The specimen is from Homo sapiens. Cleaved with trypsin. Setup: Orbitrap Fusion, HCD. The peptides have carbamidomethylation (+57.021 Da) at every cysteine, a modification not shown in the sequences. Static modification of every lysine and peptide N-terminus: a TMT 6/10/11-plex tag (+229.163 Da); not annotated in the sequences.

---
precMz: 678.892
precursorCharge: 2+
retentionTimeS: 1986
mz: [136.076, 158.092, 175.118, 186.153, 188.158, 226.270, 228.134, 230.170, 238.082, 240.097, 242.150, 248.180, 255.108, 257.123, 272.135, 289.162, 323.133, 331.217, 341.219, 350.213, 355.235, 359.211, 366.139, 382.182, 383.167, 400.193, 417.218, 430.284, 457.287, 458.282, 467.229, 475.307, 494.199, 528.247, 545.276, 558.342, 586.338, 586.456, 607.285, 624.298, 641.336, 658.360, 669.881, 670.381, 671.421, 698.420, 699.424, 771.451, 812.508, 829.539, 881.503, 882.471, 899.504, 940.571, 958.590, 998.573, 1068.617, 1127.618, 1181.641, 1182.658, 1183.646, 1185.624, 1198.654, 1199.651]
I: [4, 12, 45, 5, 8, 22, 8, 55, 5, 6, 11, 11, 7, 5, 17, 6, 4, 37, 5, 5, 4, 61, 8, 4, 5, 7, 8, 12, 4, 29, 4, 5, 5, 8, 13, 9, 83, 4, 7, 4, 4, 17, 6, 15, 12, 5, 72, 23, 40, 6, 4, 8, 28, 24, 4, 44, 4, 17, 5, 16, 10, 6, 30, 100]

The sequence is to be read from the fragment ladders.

The precursor ion at m/z 678.892 carries charge 2+, so its neutral mass is 1355.769 Da.

From a start of water plus a proton (19.018), the y ions read from the C-terminal end:
y1 175.118: +156.100 = R
y2 289.162: +114.044 = N
y3 417.218: +128.056 = Q
y4 545.276: +128.058 = Q
y5 658.360: +113.084 = L/I
y6 771.451: +113.091 = L/I
y7 899.504: +128.053 = Q
y8 998.573: +99.069 = V
Subtract the last y ion from the whole peptide (MH+): 358.20 = E with the terminal +229.16

b series read N-terminus first; origin at a proton (1.007):
b1 359.211: +358.204 = E with the terminal +229.16
b2 458.282: +99.071 = V
b3 586.338: +128.056 = Q
b4 699.424: +113.086 = L/I
b5 812.508: +113.084 = L/I
b6 940.571: +128.063 = Q
b7 1068.617: +128.046 = Q
b8 1182.658: +114.041 = N
Delta mass, final b ion to full peptide (MH+ minus water): 156.11 = R

Match = EVQILQQNR, mass (calc.) = 1355.772 Da. The masses do not tell L from I, so that choice is not read from the ladders.

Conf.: near certain, 99%
Interpreted peaks: y1-NH3 158.09 | y1 175.12 | VQ internal 228.13 | tag ion 230.17 | QI internal 242.15 | QQ internal 257.12 | y2-NH3 272.14 | y2 289.16 | a1 331.22 | VQI internal 341.22 | QIL internal 355.24 | b1 359.21 | y3-NH3 400.19 | y3 417.22 | a2 430.28 | b2 458.28 | y4-NH3 528.25 | y4 545.28 | a3 558.34 | b3 586.34 | y5-NH3 641.34 | y5 658.36 | p-H2O++ 669.88 | p-NH3++ 670.38 | b4 699.42 | y6 771.45 | b5 812.51 | y7-NH3 882.47 | y7 899.50 | b6 940.57 | y8 998.57 | b7 1068.62 | b8 1182.66